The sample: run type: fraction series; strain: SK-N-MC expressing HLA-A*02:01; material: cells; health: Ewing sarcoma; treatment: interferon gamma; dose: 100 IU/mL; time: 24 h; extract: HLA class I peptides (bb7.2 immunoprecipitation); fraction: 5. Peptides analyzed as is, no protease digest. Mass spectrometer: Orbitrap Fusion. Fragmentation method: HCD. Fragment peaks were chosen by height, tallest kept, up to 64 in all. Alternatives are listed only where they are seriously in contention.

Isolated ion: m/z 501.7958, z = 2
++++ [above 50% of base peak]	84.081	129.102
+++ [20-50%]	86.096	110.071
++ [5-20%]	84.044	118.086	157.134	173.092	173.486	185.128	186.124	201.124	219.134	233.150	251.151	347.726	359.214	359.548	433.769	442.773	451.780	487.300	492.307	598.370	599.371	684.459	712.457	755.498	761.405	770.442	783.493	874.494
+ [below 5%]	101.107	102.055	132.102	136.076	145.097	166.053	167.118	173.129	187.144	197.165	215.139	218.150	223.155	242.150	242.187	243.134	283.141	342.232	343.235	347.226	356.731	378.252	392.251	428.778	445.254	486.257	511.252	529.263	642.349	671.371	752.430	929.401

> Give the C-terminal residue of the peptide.
Leucine or isoleucine, L/I.

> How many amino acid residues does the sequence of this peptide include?
9 amino acid residues.

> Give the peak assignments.
84.044 Imm-E-H2O | 84.081 Imm-K-NH3 | 86.096 Imm-L/I | 101.107 a1 | 102.055 Imm-E | 132.102 y1 | 215.139 y2-H2O | 233.150 y2 | 242.187 b2 | 343.235 a3 | 486.257 b4 | 671.371 b6 | 752.430 b7-H2O | 761.405 y7 | 770.442 b7 | 874.494 y8

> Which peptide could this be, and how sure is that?
1. KLEDGKVTI, probability 0.98

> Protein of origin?
Serine/threonine-protein phosphatase 5 (PPP5C, P53041), residues 180 to 188.

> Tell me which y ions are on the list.
y1, y2, y7 and y8.

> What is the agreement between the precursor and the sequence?
m/z (calc) = 501.7951; error = +1.3 ppm.